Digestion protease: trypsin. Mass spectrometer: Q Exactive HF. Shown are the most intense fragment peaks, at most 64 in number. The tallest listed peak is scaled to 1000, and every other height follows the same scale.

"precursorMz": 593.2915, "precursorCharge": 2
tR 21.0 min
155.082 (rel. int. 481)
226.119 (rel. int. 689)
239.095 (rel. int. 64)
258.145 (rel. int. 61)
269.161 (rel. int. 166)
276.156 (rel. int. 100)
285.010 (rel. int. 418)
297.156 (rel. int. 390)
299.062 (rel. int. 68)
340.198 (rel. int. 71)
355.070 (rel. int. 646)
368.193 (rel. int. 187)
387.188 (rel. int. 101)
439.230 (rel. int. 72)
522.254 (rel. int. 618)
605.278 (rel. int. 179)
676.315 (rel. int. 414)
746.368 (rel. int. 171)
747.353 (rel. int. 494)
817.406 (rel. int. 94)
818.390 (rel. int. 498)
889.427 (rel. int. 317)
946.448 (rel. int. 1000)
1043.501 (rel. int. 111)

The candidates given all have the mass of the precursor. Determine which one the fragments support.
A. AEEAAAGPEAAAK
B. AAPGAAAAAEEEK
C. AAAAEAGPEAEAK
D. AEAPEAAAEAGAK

B, which is AAPGAAAAAEEEK. Ion matches (b and y): 0 for A, 12 for B, 2 for C and 1 for D.

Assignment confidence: 99%
Fragment annotation:
* 155.082 = internal PG
* 226.119 = internal APG
* 258.145 = y2-H2O
* 269.161 = a4
* 276.156 = y2
* 297.156 = b4
* 340.198 = a5
* 368.193 = b5
* 387.188 = y3-H2O
* 439.230 = b6
* 522.254 = y11++
* 605.278 = y5
* 676.315 = y6
* 747.353 = y7
* 818.390 = y8
* 889.427 = y9
* 946.448 = y10
* 1043.501 = y11